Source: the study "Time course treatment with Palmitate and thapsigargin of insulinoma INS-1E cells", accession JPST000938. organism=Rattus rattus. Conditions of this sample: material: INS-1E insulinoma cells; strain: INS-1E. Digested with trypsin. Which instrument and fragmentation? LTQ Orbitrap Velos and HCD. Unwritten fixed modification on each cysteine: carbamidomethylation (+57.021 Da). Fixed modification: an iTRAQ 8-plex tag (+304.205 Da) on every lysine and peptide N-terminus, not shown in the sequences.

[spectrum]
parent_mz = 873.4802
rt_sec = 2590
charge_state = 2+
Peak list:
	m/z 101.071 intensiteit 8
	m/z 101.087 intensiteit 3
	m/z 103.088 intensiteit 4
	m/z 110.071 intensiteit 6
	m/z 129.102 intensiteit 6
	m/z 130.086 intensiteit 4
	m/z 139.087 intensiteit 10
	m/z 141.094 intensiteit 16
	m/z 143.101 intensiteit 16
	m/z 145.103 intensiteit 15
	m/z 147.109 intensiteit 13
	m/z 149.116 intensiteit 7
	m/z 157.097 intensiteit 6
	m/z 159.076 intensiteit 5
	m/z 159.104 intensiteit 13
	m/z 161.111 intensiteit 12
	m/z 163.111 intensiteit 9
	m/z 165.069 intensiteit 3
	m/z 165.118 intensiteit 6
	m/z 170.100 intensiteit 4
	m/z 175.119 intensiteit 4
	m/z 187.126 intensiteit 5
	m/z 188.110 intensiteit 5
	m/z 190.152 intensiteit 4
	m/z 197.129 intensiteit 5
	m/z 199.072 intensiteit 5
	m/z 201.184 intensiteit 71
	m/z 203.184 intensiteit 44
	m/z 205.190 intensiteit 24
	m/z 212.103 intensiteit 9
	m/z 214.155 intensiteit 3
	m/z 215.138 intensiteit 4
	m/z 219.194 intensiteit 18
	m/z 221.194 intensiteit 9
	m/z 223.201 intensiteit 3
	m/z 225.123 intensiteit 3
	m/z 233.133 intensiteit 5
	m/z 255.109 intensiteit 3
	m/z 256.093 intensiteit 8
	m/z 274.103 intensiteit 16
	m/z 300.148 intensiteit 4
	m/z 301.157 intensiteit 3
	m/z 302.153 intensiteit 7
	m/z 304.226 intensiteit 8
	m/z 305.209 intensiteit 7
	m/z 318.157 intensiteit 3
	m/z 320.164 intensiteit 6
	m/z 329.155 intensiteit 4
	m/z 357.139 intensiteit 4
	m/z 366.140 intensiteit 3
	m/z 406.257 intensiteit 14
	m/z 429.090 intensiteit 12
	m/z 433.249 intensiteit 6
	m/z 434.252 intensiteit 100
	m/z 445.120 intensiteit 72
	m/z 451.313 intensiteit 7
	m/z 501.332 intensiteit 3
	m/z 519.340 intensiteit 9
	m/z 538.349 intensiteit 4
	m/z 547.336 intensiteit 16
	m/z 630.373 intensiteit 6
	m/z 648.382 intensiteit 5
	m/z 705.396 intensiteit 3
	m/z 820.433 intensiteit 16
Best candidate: ELTGDM[Oxidation]QLSK (confidence 0.99)
Elemental formula: C60[13C]14H128N18[15N]2O25S
Explained intensity: 30%
Source protein: Activating signal cointegrator 1 complex subunit 3 (Ascc3, F1LPQ2)
Location: 564-573
Fragment assignments:
y1 451.313
y2 538.349
b1 434.252
b2 547.336
b3 648.382
b4 705.396
b5 820.433
b3-H2O 630.373
a1 406.257
a2 519.340
internal TGD-H2O 256.093
internal TGD 274.103
Imm-Q 101.071
intact tag 305.209